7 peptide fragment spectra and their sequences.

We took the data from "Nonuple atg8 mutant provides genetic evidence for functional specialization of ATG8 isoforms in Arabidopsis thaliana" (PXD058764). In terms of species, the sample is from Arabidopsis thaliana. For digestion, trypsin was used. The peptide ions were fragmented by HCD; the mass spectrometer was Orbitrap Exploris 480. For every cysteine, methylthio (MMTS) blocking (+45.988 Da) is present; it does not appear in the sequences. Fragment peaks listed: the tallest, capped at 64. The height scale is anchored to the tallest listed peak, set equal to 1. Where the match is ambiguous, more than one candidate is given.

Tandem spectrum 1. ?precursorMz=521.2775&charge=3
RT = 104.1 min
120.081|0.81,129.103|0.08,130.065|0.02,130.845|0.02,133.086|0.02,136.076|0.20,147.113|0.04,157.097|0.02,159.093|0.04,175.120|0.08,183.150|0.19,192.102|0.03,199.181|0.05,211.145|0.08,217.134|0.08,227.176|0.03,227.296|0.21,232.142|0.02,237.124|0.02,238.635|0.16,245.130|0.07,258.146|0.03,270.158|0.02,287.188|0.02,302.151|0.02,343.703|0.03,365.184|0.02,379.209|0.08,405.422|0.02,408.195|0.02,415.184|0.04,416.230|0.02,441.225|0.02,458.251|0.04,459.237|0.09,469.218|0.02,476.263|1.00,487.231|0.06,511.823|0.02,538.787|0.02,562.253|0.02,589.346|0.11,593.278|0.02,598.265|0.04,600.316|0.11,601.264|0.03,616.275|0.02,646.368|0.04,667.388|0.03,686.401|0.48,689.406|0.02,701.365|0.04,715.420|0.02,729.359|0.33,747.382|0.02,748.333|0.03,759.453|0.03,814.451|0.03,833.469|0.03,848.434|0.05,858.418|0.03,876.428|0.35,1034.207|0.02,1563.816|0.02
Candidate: KWGDIEFPLPFGR, probability 0.99
Annotation:
immonium F: 120.08
immonium W: 159.09
y1: 175.12
int(PL-CO): 183.15
int(PL): 211.15
int(FP-CO): 217.13
y2: 232.14
y4++: 238.64
int(FP): 245.13
a2: 287.19
int(PFG): 302.15
y6++: 343.70
b6++: 365.18
y3: 379.21
int(GDIE): 415.18
y4-H2O: 458.25
y4-NH3: 459.24
b4-H2O: 469.22
y4: 476.26
b4: 487.23
y5: 589.35
b5: 600.32
y6: 686.40
a6: 701.37
b6: 729.36
y7: 833.47
a7: 848.43
b7-H2O: 858.42
b7: 876.43

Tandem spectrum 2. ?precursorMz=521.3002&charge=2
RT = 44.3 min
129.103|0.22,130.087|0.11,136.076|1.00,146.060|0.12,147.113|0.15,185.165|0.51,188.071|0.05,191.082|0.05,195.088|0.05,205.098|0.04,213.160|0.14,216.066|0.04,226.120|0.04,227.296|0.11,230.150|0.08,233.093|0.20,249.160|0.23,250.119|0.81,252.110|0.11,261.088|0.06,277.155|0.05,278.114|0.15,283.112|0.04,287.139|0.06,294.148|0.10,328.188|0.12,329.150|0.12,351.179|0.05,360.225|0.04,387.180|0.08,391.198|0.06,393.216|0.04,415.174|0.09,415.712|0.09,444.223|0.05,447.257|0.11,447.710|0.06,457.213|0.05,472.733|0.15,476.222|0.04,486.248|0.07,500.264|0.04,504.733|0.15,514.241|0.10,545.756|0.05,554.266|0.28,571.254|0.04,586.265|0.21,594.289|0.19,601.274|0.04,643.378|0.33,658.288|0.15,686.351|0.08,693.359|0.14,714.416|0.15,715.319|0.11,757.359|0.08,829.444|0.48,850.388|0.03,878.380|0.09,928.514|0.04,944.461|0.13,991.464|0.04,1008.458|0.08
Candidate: LVDAPVSGGVK, probability 0.99
Annotation:
y1-H2O: 129.10
y1-NH3: 130.09
y1: 147.11
a2: 185.17
b2: 213.16
b3: 328.19
y4: 360.23
y5: 447.26
y7: 643.38
y8: 714.42
y9: 829.44
y10: 928.51

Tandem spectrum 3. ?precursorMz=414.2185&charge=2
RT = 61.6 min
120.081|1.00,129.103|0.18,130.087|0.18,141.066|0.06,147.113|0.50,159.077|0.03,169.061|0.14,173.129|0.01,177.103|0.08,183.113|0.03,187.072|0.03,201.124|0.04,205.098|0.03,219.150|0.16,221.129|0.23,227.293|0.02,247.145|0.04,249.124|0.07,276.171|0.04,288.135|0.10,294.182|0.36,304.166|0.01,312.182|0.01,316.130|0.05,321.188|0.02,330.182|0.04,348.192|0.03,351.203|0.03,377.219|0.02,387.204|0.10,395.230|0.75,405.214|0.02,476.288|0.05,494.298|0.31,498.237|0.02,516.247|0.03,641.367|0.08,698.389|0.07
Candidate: EGFVTFK, probability 0.99
Annotation:
immonium F: 120.08
y1-H2O: 129.10
y1-NH3: 130.09
y1: 147.11
a2: 159.08
b2-H2O: 169.06
int(VT-CO): 173.13
int(GF-CO): 177.10
int(VT-H2O): 183.11
b2: 187.07
int(VT): 201.12
int(GF): 205.10
int(FV-CO): 219.15
int(TF-CO): 221.13
int(FV): 247.15
int(TF): 249.12
y2-H2O: 276.17
y2: 294.18
int(GFV): 304.17
y5-H2O++: 312.18
b3-H2O: 316.13
y5++: 321.19
int(FVT-H2O): 330.18
int(FVT): 348.19
y3-H2O: 377.22
y3: 395.23
precursor-H2O++: 405.21
y4-H2O: 476.29
y4: 494.30
b5-H2O: 516.25
y5: 641.37
y6: 698.39

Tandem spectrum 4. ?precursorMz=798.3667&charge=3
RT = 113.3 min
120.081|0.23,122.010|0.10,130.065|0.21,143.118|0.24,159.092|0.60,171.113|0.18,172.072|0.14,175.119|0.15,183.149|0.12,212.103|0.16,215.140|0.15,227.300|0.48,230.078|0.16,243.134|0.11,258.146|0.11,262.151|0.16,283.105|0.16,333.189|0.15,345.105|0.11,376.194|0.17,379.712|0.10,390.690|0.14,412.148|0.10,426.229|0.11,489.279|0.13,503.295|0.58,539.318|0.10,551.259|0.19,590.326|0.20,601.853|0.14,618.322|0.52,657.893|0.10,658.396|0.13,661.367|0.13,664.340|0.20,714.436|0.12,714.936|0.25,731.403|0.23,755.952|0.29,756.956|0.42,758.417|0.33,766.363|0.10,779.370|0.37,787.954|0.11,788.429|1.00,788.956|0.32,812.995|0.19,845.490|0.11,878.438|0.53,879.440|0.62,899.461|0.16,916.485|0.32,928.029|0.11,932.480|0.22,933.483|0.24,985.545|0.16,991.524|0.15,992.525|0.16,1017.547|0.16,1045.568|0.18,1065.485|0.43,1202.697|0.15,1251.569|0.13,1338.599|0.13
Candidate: GLSPLAGSNEESWCQGLDGLASR, probability 0.99
Annotation:
a2: 143.12
immonium W: 159.09
b2: 171.11
y1: 175.12
b3: 258.15
y2: 262.15
y3: 333.19
y5: 503.30
b6: 539.32
y6: 618.32
y7: 731.40
y8: 788.43
y9-NH3: 899.46
y9: 916.49
y10: 1065.49
y11: 1251.57
y12: 1338.60

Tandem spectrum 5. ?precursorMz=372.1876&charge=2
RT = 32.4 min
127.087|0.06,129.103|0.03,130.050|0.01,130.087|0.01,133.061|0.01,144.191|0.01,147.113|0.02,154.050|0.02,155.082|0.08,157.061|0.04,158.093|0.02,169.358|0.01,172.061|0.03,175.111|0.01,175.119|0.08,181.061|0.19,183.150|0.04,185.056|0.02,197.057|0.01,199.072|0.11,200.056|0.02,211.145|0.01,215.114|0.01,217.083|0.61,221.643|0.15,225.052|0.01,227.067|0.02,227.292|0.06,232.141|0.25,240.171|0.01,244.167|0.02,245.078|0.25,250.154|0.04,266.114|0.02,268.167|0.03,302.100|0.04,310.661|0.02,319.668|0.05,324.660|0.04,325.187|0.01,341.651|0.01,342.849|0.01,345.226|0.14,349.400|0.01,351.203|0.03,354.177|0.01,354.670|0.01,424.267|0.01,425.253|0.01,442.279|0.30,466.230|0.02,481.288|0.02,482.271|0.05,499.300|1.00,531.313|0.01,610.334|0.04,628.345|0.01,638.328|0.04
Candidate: DEGPIGR, probability 0.99
Annotation:
int(GP-CO): 127.09
int(GP): 155.08
y1-NH3: 158.09
y1: 175.12
int(PI-CO): 183.15
int(PI): 211.15
y2-NH3: 215.11
a2: 217.08
y4++: 221.64
b2-H2O: 227.07
y2: 232.14
b2: 245.08
y5++: 250.15
int(GPI): 268.17
b3: 302.10
int(GPIG): 325.19
y3: 345.23
y4-H2O: 424.27
y4-NH3: 425.25
y4: 442.28
y5-NH3: 482.27
y5: 499.30
y6-H2O: 610.33
y6: 628.35

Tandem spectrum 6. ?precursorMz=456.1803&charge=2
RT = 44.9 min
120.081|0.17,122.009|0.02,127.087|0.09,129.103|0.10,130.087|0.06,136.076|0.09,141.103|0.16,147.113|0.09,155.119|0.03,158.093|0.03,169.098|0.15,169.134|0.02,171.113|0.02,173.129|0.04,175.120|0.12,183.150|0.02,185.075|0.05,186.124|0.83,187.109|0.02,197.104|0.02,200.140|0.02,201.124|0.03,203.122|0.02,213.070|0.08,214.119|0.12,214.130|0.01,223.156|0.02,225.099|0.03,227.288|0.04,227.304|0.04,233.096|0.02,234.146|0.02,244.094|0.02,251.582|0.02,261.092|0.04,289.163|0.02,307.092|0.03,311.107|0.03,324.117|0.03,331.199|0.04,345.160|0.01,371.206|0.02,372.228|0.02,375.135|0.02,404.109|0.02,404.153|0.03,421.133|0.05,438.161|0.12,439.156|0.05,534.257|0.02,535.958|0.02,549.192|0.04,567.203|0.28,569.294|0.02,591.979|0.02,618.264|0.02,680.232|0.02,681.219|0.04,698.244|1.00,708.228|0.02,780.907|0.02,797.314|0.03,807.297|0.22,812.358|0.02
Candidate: NVMENCR, probability 0.99
Annotation:
y1-NH3: 158.09
y1: 175.12
a2: 186.12
b2: 214.12
int(ME-CO): 233.10
int(EN): 244.09
int(ME): 261.09
y2-NH3: 307.09
y2: 324.12
b3: 345.16
int(MEN): 375.14
y3-NH3: 421.13
y3: 438.16
y4-H2O: 549.19
y4: 567.20
y5-H2O: 680.23
y5-NH3: 681.22
y5: 698.24
y6: 797.31

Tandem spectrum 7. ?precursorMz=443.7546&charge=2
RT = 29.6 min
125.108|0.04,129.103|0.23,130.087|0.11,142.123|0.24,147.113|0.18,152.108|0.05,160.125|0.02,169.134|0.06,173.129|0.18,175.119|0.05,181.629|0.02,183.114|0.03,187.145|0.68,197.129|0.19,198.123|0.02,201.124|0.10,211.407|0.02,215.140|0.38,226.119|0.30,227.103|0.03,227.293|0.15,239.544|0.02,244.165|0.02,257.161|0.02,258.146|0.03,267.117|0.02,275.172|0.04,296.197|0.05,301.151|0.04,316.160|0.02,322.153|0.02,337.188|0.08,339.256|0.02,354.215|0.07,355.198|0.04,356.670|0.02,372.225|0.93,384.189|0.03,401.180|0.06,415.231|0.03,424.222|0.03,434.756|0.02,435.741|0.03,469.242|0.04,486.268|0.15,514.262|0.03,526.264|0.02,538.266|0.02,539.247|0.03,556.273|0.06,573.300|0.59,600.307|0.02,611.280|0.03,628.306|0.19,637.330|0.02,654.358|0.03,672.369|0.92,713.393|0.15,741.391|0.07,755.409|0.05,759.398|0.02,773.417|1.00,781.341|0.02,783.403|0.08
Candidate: ITVSNPQK, probability 0.99
Annotation:
y1-H2O: 129.10
y1-NH3: 130.09
y1: 147.11
int(TV-CO): 173.13
int(TV-H2O): 183.11
a2: 187.15
b2-H2O: 197.13
int(PQ-CO): 198.12
int(TV): 201.12
b2: 215.14
int(PQ): 226.12
y2-H2O: 257.16
y2-NH3: 258.15
y2: 275.17
b3-H2O: 296.20
int(VSN): 301.15
y3-H2O: 354.22
y3-NH3: 355.20
y3: 372.23
y4-NH3: 469.24
y4: 486.27
y5-NH3: 556.27
y5: 573.30
y6-H2O: 654.36
y6: 672.37
y7-H2O: 755.41
y7: 773.42